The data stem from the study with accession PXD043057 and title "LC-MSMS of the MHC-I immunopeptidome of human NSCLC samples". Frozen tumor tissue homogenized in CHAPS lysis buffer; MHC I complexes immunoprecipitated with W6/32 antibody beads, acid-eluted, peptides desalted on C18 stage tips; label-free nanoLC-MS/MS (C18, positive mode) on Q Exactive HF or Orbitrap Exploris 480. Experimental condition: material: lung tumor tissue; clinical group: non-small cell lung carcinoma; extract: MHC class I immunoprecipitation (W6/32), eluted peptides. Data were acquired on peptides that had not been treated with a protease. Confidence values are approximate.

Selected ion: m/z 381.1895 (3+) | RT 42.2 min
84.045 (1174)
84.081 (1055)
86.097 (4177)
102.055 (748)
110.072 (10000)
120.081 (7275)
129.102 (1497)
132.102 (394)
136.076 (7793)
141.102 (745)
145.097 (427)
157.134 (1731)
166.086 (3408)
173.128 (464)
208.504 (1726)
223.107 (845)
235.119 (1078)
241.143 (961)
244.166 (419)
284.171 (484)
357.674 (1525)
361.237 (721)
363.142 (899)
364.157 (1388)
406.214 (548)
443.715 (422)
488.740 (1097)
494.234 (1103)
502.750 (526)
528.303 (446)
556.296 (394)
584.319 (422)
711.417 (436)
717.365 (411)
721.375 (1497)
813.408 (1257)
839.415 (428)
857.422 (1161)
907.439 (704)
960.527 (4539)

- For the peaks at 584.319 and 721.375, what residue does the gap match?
  gap=137.056; residue=histidine (H); residue mass=137.059

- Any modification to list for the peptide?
  No, none.

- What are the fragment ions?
  110.072 immonium H; 120.081 immonium F; 136.076 immonium Y; 166.086 y1; 235.119 b2; 357.674 b6²⁺; 488.740 b8²⁺; 494.234 y8-NH3²⁺; 502.750 y8²⁺; 556.296 int HRVY; 584.319 y4; 721.375 y5; 813.408 b7; 907.439 y7

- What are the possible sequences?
  - HPADHRVYF	near certain, 99%

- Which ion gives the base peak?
  At m/z 110.072 the ion is immonium H, which denotes the immonium ion of histidine.